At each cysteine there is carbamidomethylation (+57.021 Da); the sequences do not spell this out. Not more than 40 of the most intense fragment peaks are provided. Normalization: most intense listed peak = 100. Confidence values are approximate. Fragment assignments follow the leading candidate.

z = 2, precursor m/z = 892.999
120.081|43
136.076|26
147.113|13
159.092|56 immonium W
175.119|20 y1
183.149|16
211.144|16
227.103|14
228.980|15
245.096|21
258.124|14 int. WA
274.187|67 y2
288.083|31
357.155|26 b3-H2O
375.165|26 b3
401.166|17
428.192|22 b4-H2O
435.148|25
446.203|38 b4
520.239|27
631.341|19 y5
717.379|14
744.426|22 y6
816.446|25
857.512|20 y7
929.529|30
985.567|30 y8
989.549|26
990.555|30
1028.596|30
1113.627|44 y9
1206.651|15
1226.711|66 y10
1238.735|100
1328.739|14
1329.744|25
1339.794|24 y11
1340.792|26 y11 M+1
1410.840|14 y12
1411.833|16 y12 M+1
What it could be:
* TSWAILQQLLELDVR [confident]
Chemical formula: C81H133N21O24
Theoretical neutral mass: 1783.9832 Da
Matched intensity: 49%
Measured neutral mass: 1783.983 Da
Residues whose order the peaks leave open: T1-W3, E11-D13

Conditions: Sample conditions: organism: Metallosphaera javensis; material: whole cells; treatment: none (host monoculture). Protein digestion was performed with trypsin. Recorded with HCD fragmentation (instrument: Orbitrap Exploris 480).